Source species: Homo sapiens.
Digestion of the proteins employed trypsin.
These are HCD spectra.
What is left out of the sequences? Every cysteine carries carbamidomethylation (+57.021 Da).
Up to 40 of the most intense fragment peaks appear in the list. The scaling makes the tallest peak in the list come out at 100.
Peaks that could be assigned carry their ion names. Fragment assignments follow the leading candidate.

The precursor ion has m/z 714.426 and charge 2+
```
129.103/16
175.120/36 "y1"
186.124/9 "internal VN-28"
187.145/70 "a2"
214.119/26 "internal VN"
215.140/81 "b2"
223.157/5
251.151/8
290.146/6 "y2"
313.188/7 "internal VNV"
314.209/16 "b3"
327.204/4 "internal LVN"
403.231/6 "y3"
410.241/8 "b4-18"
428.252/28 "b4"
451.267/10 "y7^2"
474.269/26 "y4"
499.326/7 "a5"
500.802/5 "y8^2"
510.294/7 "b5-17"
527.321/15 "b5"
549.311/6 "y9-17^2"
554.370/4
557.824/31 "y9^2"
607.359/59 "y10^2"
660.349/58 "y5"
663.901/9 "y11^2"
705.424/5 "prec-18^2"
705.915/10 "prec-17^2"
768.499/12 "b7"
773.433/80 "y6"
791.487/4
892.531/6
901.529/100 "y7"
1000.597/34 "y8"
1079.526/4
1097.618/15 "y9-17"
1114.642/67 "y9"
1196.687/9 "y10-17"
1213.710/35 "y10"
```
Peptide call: TLVNVKLWAIDR (firm)
Modifications: none
Molecular formula: C66H110N18O17
Monoisotopic mass: 1426.8296 Da
Share of listed intensity explained: 95%
Species: Homo sapiens
Observed mass: 1426.837 Da
Order not fixed by the main ion series: none